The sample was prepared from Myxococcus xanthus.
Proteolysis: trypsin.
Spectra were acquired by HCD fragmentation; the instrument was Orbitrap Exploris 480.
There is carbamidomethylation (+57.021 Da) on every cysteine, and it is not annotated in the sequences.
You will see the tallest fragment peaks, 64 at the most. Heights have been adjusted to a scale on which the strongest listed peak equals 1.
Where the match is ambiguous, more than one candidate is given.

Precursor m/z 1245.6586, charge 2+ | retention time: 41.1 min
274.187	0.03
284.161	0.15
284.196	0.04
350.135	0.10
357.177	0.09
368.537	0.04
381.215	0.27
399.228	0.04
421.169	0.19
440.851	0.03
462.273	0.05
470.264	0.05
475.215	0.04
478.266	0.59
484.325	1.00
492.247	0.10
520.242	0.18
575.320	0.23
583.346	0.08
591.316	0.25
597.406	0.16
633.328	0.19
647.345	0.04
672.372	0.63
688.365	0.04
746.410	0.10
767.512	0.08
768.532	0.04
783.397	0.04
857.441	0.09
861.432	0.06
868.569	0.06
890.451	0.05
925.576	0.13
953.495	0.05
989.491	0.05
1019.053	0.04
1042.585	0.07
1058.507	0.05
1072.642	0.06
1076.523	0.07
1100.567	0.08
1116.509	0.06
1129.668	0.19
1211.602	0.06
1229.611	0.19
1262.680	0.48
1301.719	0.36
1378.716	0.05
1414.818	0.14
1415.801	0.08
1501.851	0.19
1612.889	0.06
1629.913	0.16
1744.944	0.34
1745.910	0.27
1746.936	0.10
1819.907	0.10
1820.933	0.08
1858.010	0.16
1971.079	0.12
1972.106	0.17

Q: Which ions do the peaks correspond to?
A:
| m/z | ion |
|---|---|
| 274.187 | y2+ |
| 284.196 | int(AVL) |
| 350.135 | b3+ |
| 357.177 | int(LDQ) |
| 421.169 | b4+ |
| 470.264 | int(LLDQ) |
| 484.325 | y4+ |
| 492.247 | a5+ |
| 520.242 | b5+ |
| 597.406 | y5+ |
| 633.328 | b6+ |
| 746.410 | b7+ |
| 767.512 | y7+ |
| 861.432 | b8+ |
| 868.569 | y8+ |
| 925.576 | y9+ |
| 989.491 | b9+ |
| 1058.507 | b10-H2O+ |
| 1072.642 | y10+ |
| 1076.523 | b10+ |
| 1129.668 | y11+ |
| 1229.611 | b12-NH3+ |
| 1301.719 | y13+ |
| 1414.818 | y14+ |
| 1501.851 | y15+ |
| 1612.889 | y16-NH3+ |
| 1629.913 | y16+ |
| 1744.944 | y17+ |
| 1858.010 | y18+ |
| 1971.079 | y19+ |

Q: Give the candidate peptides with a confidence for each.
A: AYDAVLLDQSLGDGFGTGLIPLVR, probability 90%

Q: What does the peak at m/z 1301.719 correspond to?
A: What appears at m/z 1301.719 is y13+, namely the last 13 residues (GDGFGTGLIPLVR), charge 1+.

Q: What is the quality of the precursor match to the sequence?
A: The error is -5.6 ppm relative to the theoretical m/z of 1245.6656.